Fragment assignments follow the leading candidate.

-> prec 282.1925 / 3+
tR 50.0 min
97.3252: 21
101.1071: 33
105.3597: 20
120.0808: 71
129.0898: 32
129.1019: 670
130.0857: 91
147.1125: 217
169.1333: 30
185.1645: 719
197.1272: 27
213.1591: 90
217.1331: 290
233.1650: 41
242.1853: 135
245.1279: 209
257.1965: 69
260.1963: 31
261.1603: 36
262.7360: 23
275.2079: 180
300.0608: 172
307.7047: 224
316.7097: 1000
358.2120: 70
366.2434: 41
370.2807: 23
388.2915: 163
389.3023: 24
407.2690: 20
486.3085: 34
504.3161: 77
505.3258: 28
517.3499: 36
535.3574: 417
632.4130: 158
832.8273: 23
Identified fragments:
ion	m/z
y1	147.1125
y2	275.2079
y3	388.2915
y4	535.3574
y5	632.4130
y5^2+	316.7097
y6^2+	366.2434
b2	213.1591
y1-18	129.1019
y1-17	130.0857
y2-18	257.1965
y3-18	370.2807
y4-18	517.3499
a2	185.1645
int VP-28	169.1333
int VP	197.1272
int PF-28	217.1331
int FL-28	233.1650
int LK	242.1853
int PF	245.1279
int FL	261.1603
int PFL	358.2120
int PFLK	486.3085
K immonium	101.1071
F immonium	120.0808
Top candidate: LVPFLKK
Estimated confidence: almost certain, 99%
Molecular formula: C43H73N9O8; Monoisotopic mass: 843.5582 Da; Precursor mass error: -3.0 ppm; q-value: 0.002; Residues whose order the peaks leave open: none

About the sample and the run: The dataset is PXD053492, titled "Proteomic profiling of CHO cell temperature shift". Sampled organism(s): Cricetulus griseus. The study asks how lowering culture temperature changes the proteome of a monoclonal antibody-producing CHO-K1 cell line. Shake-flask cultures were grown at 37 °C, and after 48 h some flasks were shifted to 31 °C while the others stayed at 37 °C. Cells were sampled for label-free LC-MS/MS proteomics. Sample details: strain: CHO-K1 (monoclonal antibody producing); material: cells; medium: SFM-II; treatment: 37 °C (no shift). Proteins were subjected to digestion with trypsin. Instrument and fragmentation method: Orbitrap Eclipse, HCD.